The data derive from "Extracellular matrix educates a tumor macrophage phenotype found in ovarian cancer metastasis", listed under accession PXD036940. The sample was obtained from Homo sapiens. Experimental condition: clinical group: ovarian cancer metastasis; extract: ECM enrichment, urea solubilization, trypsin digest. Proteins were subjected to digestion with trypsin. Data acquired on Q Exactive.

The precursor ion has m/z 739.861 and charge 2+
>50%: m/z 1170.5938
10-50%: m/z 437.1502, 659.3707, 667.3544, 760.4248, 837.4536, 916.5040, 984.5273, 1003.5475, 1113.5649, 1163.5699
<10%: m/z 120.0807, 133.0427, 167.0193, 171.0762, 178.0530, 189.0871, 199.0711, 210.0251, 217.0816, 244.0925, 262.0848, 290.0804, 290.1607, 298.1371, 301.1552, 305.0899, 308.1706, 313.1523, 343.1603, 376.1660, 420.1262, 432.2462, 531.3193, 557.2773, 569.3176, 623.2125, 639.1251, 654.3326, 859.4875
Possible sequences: {"DTVC[Carbamidomethyl]SGVTGAVN[Deamidated]VAK": "95%"}
PTMs: carbamidomethylation on C4 and deamidation on N12
Molecular formula: C60H103N17O24S
Theoretical neutral mass: 1477.7083 Da
Bonds covered: 9 of 14
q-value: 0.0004
Source protein: Perilipin-4 (PLIN4, Q96Q06)
Position in protein: 929-943
Stretches of unproven order: D1-T2, G9-A10, N12-K15
Ions assigned:
760.4248,y8
1003.5475,y11
1163.5699,y12
916.5040,y10
659.3707,y7
859.4875,y9
298.1371,b3-H2O
432.2462,y4
531.3193,y5
199.0711,b2-H2O
133.0427,immonium C(cam)
343.1603,internal GAVN[Deamidated]
217.0816,b2
305.0899,internal C[Carbamidomethyl]SG
189.0871,a2